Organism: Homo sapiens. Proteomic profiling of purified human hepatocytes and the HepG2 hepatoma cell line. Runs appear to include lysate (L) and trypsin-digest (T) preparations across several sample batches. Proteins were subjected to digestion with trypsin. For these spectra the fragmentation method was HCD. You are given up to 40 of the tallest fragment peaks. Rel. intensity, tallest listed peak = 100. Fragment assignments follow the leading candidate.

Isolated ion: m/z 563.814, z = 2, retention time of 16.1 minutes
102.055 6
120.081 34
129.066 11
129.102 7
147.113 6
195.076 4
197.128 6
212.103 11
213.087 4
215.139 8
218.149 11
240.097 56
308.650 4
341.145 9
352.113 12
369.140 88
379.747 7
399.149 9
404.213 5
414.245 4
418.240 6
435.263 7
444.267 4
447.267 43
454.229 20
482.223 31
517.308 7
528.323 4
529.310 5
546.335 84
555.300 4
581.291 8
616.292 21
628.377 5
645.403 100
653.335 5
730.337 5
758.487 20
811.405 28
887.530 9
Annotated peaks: y1 (147.11) | y4 (447.27) | y5 (546.34) | y6 (645.40) | y7 (758.49) | y7^2+ (379.75) | y8 (887.53) | y8^2+ (444.27) | b2 (240.10) | b3 (369.14) | b4 (482.22) | b5 (581.29) | y1-H2O (129.10) | y5-H2O (528.32) | y5-NH3 (529.31) | y6-NH3 (628.38) | y8-H2O^2+ (435.26) | b3-NH3 (352.11) | a2 (212.10) | a3 (341.15) | a4 (454.23) | prec-NH3^2+ (555.30) | immonium E (102.06)
Plausible peptides:
1) [Gln->pyro-Glu]-QQEIVVSRGK, 99%
Mods: cyclisation to pyroglutamate on the N-terminus | Chemical formula: C48H83N15O16 | Intensity explained: 76% | Neutral mass: 1125.613 Da | Order not fixed by the main ion series: Q1-Q2, S7-G9